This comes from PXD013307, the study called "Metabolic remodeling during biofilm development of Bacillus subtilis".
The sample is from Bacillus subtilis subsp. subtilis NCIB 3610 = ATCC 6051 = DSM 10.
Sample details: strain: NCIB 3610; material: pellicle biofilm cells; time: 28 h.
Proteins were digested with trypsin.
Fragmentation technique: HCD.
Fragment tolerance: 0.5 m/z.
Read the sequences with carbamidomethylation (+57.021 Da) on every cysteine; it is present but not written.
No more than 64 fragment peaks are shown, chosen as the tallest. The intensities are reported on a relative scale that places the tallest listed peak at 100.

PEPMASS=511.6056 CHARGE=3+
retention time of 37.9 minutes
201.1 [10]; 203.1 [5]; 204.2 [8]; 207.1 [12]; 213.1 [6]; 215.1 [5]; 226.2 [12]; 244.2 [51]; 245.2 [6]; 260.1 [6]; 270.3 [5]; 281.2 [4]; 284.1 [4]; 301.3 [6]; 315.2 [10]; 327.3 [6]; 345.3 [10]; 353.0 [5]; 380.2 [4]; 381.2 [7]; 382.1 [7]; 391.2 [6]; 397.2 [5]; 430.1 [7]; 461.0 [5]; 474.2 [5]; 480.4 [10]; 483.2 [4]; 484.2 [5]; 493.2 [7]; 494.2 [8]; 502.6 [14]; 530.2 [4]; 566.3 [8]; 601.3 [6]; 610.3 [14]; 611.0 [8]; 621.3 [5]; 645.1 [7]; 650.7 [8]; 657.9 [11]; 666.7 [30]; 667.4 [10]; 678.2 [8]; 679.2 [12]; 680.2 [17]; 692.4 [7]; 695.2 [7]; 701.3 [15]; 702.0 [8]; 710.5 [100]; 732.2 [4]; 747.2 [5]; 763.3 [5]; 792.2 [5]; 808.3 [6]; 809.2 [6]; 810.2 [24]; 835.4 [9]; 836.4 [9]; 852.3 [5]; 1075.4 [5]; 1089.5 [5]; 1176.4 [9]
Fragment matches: 244.2 is y2 | 345.3 is y3 | 610.3 is y10(2+) | 666.7 is y11(2+) | 710.5 is y12(2+) | 201.1 is b2 | 530.2 is b9(2+) | 226.2 is y2-18 | 327.3 is y3-18 | 657.9 is y11-18(2+) | 701.3 is y12-18(2+)
Candidates, best first: {"ISLSMRELEETPK": "confident"}
Modified residues: none | Calculated mass: 1531.7916 Da | Mass error: +2.2 ppm | Bonds covered: 6 of 12 | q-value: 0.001 | Source protein: Small ribosomal subunit protein bS1 homolog (ypfD, P38494) | Residues: 337-349 | Observed mass: 1531.795 Da